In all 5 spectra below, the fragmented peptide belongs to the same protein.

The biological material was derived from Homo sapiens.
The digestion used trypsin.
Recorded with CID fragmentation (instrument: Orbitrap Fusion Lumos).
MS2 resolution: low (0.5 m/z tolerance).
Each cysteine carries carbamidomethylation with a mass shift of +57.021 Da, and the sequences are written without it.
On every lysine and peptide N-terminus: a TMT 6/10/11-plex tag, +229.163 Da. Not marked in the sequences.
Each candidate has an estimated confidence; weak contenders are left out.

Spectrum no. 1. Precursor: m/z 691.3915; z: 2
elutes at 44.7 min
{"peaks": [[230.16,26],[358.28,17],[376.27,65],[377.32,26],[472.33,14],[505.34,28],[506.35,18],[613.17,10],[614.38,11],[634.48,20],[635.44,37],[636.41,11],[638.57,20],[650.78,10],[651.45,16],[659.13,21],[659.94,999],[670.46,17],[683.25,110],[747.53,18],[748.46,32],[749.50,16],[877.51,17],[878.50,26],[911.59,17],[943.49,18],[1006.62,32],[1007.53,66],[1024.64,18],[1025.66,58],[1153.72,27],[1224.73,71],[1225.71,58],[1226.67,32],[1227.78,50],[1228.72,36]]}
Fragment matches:
y(1)	376.27
y(2)	505.34
y(3)	634.48
b(2)	472.33
b(3)	635.44
b(4)	748.46
b(5)	877.51
y(6)-NH3	1007.53
prec-NH3^2+	683.25
b(3) iso1	636.41
b(4) iso1	749.50
Best candidate: QNYLEEK
P(correct): 0.99

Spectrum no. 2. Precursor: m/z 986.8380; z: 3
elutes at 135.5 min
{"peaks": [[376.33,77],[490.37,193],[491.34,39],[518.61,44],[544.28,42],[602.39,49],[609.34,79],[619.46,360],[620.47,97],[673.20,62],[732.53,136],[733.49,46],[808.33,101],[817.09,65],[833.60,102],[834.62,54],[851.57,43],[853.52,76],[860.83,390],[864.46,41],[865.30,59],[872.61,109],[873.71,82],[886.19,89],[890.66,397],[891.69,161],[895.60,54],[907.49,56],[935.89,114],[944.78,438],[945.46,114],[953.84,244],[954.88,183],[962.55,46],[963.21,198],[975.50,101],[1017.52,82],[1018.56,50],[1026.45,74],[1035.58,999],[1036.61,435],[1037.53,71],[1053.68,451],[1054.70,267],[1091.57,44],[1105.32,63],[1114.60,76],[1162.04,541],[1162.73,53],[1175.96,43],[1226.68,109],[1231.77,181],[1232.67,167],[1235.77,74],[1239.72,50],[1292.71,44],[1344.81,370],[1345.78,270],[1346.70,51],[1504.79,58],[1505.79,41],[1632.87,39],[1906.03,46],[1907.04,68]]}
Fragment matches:
y(1)	376.33
y(2)	490.37
y(3)	619.46
y(4)	732.53
y(5)	833.60
y(6)	890.66
y(7)	1053.68
y(9)	1239.72
y(13)^2+	864.46
y(15)^2+	962.55
y(20)^2+	1175.96
b(3)	609.34
b(7)	907.49
b(8)	1035.58
b(10)	1231.77
b(11)	1344.81
b(11)^2+	673.20
b(12)	1504.79
b(13)	1632.87
b(13)^2+	817.09
b(14)^2+	860.83
b(16)	1906.03
y(3)-NH3	602.39
y(6)-H2O	872.61
y(15)-NH3	1907.04
b(14)-H2O^2+	851.57
b(16)-H2O^2+	944.78
b(19)-H2O^2+	1105.32
b(20)-H2O^2+	1162.04
y(12)^2+ or b(13)-H2O^2+	808.33
b(16)^2+ or y(15)-H2O^2+	953.84
b(8)-H2O or y(16)-H2O^2+	1017.52
y(2) iso1	491.34
y(3) iso1	620.47
y(4) iso1	733.49
y(5) iso1	834.62
y(6) iso1	891.69
b(8) iso1	1036.61
y(7) iso1	1054.70
b(10) iso1	1232.67
b(11) iso1	1345.78
b(12) iso1	1505.79
Best candidate: TYDGPGSQPVICQSSVYGTLENK
P(correct): 0.99

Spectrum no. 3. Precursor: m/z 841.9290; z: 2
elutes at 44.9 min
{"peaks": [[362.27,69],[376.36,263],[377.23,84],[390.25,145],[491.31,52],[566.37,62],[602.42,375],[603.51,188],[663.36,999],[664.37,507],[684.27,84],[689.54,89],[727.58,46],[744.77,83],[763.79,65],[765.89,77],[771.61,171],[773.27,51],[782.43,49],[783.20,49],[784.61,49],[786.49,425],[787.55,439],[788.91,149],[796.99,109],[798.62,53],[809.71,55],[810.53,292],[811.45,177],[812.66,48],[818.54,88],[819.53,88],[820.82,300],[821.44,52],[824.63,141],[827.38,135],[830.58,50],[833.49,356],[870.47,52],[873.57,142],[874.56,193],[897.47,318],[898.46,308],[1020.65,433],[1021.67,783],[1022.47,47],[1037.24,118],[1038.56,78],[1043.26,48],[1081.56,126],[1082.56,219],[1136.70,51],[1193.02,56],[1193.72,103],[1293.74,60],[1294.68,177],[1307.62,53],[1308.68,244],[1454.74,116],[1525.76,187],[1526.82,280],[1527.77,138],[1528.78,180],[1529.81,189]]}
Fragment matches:
y(1)	376.36
y(3)	602.42
y(4)	689.54
y(5)	786.49
y(6)	873.57
y(7)	1020.65
y(10)	1293.74
b(1)	390.25
b(2)	491.31
b(4)	663.36
b(5)	810.53
b(6)	897.47
b(8)	1081.56
b(10)	1307.62
a(1)	362.27
a(5)	782.43
y(1) iso1	377.23
y(3) iso1	603.51
b(4) iso1	664.37
b(5) iso1	811.45
Best candidate: CTGDFSPSPEK
P(correct): 0.99

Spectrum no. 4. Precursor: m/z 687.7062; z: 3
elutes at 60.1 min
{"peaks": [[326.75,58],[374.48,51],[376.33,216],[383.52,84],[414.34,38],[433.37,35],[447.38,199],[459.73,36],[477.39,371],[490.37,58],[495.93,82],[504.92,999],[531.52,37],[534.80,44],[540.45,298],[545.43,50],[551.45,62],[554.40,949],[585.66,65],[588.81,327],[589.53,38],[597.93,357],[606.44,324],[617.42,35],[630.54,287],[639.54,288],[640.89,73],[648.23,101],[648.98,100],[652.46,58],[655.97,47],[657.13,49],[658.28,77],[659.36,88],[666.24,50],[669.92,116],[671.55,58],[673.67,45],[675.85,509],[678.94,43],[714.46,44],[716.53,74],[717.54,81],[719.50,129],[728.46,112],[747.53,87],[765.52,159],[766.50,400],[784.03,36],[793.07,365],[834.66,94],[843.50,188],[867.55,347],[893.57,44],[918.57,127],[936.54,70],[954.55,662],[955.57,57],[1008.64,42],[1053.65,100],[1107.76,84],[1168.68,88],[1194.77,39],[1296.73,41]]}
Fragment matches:
y(1)	376.33
y(2)	477.39
y(3)	606.44
y(4)	766.50
y(5)	867.55
y(6)	954.55
y(7)	1053.65
y(8)	1168.68
y(9)	1296.73
b(2)	414.34
b(3)	551.45
b(4)	652.46
b(4)^2+	326.75
b(5)	765.52
b(5)^2+	383.52
b(6)	893.57
b(6)^2+	447.38
b(7)	1008.64
b(7)^2+	504.92
b(8)	1107.76
b(8)^2+	554.40
b(9)	1194.77
b(9)^2+	597.93
b(11)^2+	728.46
b(12)^2+	793.07
b(13)^2+	843.50
y(6)-H2O	936.54
b(5)-H2O	747.53
b(7)-H2O^2+	495.93
b(8)-H2O^2+	545.43
b(9)-H2O^2+	588.81
b(10)-H2O^2+	639.54
b(11)-H2O^2+	719.50
b(12)-H2O^2+	784.03
b(13)-H2O^2+	834.66
y(6) iso1	955.57
Best candidate: AIHTLQDVSTCETK
P(correct): 0.99

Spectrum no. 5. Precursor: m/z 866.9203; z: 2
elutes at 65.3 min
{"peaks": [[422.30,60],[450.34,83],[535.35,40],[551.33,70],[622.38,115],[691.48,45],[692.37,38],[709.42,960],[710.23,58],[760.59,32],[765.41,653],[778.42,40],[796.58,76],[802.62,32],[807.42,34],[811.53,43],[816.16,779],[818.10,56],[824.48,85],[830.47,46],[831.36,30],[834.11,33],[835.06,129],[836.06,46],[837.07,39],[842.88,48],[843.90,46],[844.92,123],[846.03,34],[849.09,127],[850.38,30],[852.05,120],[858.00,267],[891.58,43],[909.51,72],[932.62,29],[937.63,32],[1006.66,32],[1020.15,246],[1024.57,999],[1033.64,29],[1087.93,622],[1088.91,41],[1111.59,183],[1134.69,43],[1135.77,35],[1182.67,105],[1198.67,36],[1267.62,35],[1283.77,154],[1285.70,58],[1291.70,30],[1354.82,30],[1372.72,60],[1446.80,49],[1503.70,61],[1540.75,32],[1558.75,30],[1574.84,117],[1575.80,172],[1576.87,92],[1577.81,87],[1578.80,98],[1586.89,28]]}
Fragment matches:
y(4)	535.35
y(7)	824.48
y(8)	937.63
y(9)	1024.57
y(11)	1182.67
y(12)	1283.77
y(13)	1446.80
b(2)	450.34
b(3)	551.33
b(6)	796.58
b(7)	909.51
b(10)	1198.67
b(11)	1285.70
b(12)	1372.72
b(13)	1558.75
y(7)-NH3	807.42
b(6)-H2O	778.42
b(7)-H2O	891.58
b(11)-H2O	1267.62
b(12)-H2O	1354.82
b(13)-H2O	1540.75
a(2)	422.30
y(5) or b(4)	622.38
y(6) or b(5)	709.42
y(10) or b(9)	1111.59
prec-H2O^2+	858.00
Best candidate: GYTASSLDSSSSWR
P(correct): 0.99

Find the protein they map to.
Protein TASOR 2 (TASOR2, Q5VWN6).